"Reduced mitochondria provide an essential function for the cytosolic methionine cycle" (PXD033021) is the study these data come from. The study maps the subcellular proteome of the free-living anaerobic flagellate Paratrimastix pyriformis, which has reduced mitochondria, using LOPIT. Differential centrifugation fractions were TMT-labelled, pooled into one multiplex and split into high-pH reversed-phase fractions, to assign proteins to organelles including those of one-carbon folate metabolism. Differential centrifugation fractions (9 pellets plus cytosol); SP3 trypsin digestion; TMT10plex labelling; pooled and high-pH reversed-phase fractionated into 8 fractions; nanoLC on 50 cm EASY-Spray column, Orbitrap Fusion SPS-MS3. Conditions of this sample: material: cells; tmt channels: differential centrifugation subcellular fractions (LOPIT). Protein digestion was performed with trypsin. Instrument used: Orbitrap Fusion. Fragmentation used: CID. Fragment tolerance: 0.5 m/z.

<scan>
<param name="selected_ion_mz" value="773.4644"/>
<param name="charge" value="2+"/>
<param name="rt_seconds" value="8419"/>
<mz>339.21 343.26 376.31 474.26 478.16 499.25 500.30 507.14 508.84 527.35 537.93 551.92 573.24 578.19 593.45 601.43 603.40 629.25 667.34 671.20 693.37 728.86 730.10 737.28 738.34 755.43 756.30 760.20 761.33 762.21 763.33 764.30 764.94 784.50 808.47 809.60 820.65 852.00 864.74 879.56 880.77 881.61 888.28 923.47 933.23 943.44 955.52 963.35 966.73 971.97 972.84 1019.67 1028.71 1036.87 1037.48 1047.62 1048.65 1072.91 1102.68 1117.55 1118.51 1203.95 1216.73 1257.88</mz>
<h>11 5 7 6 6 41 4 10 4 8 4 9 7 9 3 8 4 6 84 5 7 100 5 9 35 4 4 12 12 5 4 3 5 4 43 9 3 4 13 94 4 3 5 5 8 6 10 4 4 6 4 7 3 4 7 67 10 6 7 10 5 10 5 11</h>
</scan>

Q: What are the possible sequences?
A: (+229.16)-LPSPLAAPAPLQAA, 0.99

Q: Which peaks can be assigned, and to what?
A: y5 at 499.25; y7 at 667.34; y8 at 738.34; b1 at 343.26; b3 at 527.35; b5 at 737.28; b6 at 808.47; b7 at 879.56; b9 at 1047.62; b11 at 1257.88; y5 13C at 500.30; b6 13C at 809.60; b9 13C at 1048.65